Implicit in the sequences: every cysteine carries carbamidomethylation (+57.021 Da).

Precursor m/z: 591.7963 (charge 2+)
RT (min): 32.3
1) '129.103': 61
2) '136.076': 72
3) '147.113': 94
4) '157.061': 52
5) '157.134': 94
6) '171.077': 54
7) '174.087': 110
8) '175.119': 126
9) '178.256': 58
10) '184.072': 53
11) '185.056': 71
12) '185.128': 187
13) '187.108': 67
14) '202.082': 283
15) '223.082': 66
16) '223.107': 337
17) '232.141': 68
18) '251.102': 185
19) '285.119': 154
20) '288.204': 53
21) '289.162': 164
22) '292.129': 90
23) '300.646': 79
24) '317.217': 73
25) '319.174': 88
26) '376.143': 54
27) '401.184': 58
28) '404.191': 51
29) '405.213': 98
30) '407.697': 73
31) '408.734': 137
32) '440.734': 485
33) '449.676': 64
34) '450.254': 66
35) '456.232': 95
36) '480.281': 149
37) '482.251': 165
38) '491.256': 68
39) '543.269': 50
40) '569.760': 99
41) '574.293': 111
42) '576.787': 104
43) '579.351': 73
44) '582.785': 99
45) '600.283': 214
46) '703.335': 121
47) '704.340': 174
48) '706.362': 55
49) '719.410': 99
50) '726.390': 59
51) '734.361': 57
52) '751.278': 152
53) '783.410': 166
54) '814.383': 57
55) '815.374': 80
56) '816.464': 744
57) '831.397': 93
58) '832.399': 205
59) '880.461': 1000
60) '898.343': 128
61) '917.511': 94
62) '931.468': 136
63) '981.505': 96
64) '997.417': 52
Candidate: NSTPGM[+15.9949]VYGLK, very high, 99%
Modified residues: oxidation on M6
Calculated monoisotopic mass: 1181.5751 Da
Bonds covered: 8 of 10
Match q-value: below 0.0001
Ions assigned: 129.103 [y1-18] | 136.076 [imm(Y)] | 147.113 [y1] | 174.087 [a2] | 184.072 [b2-18] | 185.056 [b2-17] | 202.082 [b2] | 285.119 [b3-18] | 317.217 [y3] | 401.184 [int PGM[+15.9949]V] | 408.734 [y8-64^2+] | 440.734 [y8^2+] | 480.281 [y4] | 482.251 [y9-18^2+] | 491.256 [y9^2+] | 579.351 [y5] | 582.785 [p-18^2+] | 719.410 [y7-64] | 726.390 [y6] | 783.410 [y7] | 816.464 [y8-64] | 880.461 [y8] | 917.511 [y9-64] | 981.505 [y9]
Probably co-isolated: SYVQEAVDNR (2+, m/z 590.78): 175.119 [y1] | 251.102 [b2] | 289.162 [y2] | 404.191 [y3] | 574.293 [y5] | 703.335 [y6] | 831.397 [y7]

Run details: Organism of origin: Moorella thermoacetica ATCC 39073. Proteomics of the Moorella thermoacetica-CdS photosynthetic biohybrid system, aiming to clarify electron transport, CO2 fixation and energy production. The sample: strain: ATCC 39073. The digest was prepared with trypsin. Instrument: Orbitrap Fusion Lumos (fragmentation by HCD).